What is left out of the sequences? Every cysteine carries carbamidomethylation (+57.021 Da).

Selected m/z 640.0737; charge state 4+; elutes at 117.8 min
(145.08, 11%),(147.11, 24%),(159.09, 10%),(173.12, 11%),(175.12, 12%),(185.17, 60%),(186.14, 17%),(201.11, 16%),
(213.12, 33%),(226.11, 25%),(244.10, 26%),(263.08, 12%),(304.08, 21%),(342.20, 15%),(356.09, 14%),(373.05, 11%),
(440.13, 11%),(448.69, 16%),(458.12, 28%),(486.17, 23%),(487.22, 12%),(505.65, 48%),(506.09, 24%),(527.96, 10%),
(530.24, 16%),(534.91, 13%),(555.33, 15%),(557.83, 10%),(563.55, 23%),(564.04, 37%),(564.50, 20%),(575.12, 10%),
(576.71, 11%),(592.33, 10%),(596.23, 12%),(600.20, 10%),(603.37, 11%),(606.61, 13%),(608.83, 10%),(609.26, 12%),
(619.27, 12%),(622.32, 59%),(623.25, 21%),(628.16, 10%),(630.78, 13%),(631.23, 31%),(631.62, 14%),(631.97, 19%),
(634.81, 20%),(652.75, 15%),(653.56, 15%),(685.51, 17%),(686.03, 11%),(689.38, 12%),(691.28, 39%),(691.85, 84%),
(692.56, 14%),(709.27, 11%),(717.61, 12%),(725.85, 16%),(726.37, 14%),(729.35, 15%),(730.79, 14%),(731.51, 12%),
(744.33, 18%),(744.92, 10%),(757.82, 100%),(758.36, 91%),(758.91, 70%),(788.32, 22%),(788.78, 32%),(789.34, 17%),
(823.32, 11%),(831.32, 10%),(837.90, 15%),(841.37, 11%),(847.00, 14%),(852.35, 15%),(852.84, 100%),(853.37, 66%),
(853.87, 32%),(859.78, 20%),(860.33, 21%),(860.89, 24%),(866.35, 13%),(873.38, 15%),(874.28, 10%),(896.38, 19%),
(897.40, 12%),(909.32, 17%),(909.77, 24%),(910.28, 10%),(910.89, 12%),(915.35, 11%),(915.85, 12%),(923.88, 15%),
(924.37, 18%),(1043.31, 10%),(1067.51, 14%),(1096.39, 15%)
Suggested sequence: WEGLPQQGFPIIFHGVM(+15.99)GKDER
Confidence: secure, 98%
Modifications: oxidation on M17; Elemental formula: C117H173N31O32S; Precursor error: +2.9 ppm; Matched intensity: 17%; Taxon: Mus musculus; Precursor neutral mass: 2556.266 Da; Residues the ladder does not order: W1-G3, P5-Q6, Q7-G8, I12-D20
Interpreted peaks:
m/z 175.12: y1
m/z 304.08: y2
m/z 373.05: b3
m/z 486.17: b4
m/z 505.65: y13+++
m/z 652.75: y11++
m/z 691.85: y18+++
m/z 709.27: y12++
m/z 758.36: y13++
m/z 896.38: b8
m/z 897.40: b8 M+1
m/z 923.88: y16++

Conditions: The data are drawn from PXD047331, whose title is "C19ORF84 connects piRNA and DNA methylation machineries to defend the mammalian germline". This sample is of Mus musculus origin. The digesting enzyme was trypsin. Spectra were recorded on Orbitrap Fusion Lumos using HCD fragmentation. Fragment tolerance: 0.5 m/z.